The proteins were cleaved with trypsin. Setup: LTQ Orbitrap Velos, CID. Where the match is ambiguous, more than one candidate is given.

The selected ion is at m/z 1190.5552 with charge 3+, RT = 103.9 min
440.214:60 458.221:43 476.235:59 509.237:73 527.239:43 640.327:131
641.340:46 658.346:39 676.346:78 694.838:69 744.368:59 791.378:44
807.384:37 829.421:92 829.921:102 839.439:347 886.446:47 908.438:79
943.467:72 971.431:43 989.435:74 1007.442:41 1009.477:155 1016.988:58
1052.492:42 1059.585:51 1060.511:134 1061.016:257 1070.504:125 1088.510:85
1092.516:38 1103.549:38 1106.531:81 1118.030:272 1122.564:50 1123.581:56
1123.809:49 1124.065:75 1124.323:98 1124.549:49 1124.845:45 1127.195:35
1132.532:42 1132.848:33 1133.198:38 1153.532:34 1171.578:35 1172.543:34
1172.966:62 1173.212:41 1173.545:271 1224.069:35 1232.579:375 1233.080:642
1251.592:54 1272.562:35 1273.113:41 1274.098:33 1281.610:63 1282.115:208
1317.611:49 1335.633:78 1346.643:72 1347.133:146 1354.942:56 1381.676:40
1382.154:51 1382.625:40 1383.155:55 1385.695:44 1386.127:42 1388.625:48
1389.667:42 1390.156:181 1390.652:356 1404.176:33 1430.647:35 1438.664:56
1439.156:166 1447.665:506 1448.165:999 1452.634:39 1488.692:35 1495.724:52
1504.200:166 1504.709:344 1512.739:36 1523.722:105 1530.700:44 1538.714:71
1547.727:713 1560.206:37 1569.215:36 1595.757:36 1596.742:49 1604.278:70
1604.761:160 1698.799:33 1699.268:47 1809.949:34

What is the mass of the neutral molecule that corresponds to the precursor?
First m/z − 1.00728, then × 3: 3568.644 Da.

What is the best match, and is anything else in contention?
SSSTISIDSEVTQDSFNNGIVHEITTMELAGMR
Confidence in the match: 0.99
Runners-up: none close

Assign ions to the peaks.
458.221 [b5-H2O+], 476.235 [b5+], 658.346 [b7-H2O+], 676.346 [b7+], 694.838 [y12++], 744.368 [y13++], 791.378 [b8+], 807.384 [y7+], 829.421 [y15++], 829.921 [y15++ isotope], 886.446 [y16++], 908.438 [y8+], 943.467 [y17++], 989.435 [b10-H2O+], 1007.442 [b10+], 1009.477 [y9+], 1016.988 [y18++], 1060.511 [y19++], 1061.016 [y19++ isotope], 1088.510 [b11-H2O+], 1106.531 [b11+], 1118.030 [y20++], 1122.564 [y10+], 1173.545 [y21-NH3++], 1224.069 [y22-NH3++], 1232.579 [y22++], 1233.080 [y22++ isotope], 1251.592 [y11+], 1273.113 [y23-H2O++], 1282.115 [y23++], 1317.611 [b13-H2O+], 1335.633 [b13+], 1346.643 [y24++], 1347.133 [y24++ isotope], 1382.154 [b26++], 1390.156 [y25++], 1390.652 [y25++ isotope], 1438.664 [b27-H2O++], 1439.156 [b27-NH3++], 1447.665 [b27++], 1448.165 [b27++ isotope], 1495.724 [y27-NH3++], 1504.200 [y27++], 1504.709 [y27++ isotope], 1538.714 [y28-H2O++], 1547.727 [y28++], 1560.206 [b29-NH3++], 1595.757 [b30-NH3++], 1604.278 [b30++]